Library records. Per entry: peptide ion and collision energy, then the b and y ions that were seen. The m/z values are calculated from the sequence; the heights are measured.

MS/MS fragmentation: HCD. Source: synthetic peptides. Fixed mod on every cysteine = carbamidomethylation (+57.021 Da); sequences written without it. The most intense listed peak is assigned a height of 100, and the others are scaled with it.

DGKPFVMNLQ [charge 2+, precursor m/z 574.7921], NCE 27
147.076,100 <y1>
260.160,34 <y2>
301.151,5 <b3>
374.203,5 <y3>
445.215,10 <b8++>
501.758,5 <b9++>
505.244,11 <y4>
545.272,7 <b5>
604.312,2 <y5>
644.340,31 <b6>
775.381,16 <b7>
848.433,12 <y7>
889.424,40 <b8>
1002.508,38 <b9>

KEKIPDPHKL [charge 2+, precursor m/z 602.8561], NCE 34
132.102,5 <y1>
258.145,12 <b2>
260.197,39 <y2>
386.240,13 <b3>
397.256,10 <y3>
473.261,6 <b8++>
494.309,100 <y4>
499.324,37 <b4>
537.309,10 <b9++>
706.388,35 <y6>
711.404,67 <b6>
819.472,7 <y7>
945.515,10 <b8>
1076.610,10 <y9>

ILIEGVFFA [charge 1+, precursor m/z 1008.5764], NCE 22
227.175,4 <b2>
237.123,2 <y2>
340.259,4 <b3>
384.192,6 <y3>
469.302,9 <b4>
483.260,2 <y4>
526.324,16 <b5>
540.282,9 <y5>
625.392,100 <b6>
669.324,24 <y6>
772.460,87 <b7>
782.408,14 <y7>
895.492,1 <y8>
919.529,67 <b8>

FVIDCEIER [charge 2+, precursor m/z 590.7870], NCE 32
175.119,10 <y1>
247.144,33 <b2>
304.162,4 <y2>
353.663,2 <y5++>
360.228,1 <b3>
411.177,1 <y6++>
417.246,6 <y3>
467.719,2 <y7++>
475.255,1 <b4>
546.288,5 <y4>
706.319,37 <y5>
821.346,61 <y6>
934.430,100 <y7>
1033.498,8 <y8>

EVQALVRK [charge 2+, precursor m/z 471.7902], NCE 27
147.113,59 <y1>
229.118,22 <b2>
303.214,18 <y2>
357.177,15 <b3>
357.735,65 <y6++>
402.282,34 <y3>
407.269,16 <y7++>
428.214,10 <b4>
515.366,37 <y4>
586.404,93 <y5>
714.462,100 <y6>

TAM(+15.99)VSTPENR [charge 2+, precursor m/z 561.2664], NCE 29
173.092,20 <b2>
175.119,7 <y1>
289.162,7 <y2>
320.127,45 <b3>
419.196,19 <b4>
475.224,55 <y8++>
506.228,6 <b5>
510.743,6 <y9++>
515.257,49 <y4>
616.305,36 <y5>
703.337,100 <y6>
704.328,26 <b7>
802.405,61 <y7>
949.441,15 <y8>

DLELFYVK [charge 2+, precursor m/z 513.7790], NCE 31
147.113,45 <y1>
229.118,56 <b2>
246.181,27 <y2>
358.161,12 <b3>
409.245,29 <y3>
471.245,12 <b4>
556.313,37 <y4>
669.397,43 <y5>
798.440,100 <y6>

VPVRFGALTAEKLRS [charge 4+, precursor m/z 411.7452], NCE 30
106.050,26 <y1>
197.128,4 <b2>
252.169,4 <y4++>
262.151,3 <y2>
296.197,1 <b3>
316.690,4 <y5++>
352.208,12 <y6++>
375.235,19 <y3>
398.228,3 <y11+++>
402.732,22 <y7++>
450.261,5 <y12+++>
459.274,4 <y8++>
483.284,28 <y13+++>
503.330,24 <y4>
515.635,100 <y14+++>
632.373,25 <y5>
674.888,2 <y12++>
703.410,30 <y6>
724.423,4 <y13++>
804.457,17 <y7>
917.541,1 <y8>

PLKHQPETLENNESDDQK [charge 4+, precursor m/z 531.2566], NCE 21
147.113,5 <y1>
275.171,6 <y2>
296.632,5 <y5++>
390.198,7 <y3>
391.880,8 <b10+++>
415.730,2 <b7++>
418.175,5 <y7++>
429.895,4 <b11+++>
466.253,12 <b8++>
467.909,23 <b12+++>
475.197,3 <y8++>
505.225,44 <y4>
510.923,23 <b13+++>
522.795,15 <b9++>
587.317,39 <b10++>
592.257,100 <y5>
644.338,43 <b11++>
701.360,52 <b12++>
721.300,14 <y6>
765.881,5 <b13++>
835.343,4 <y7>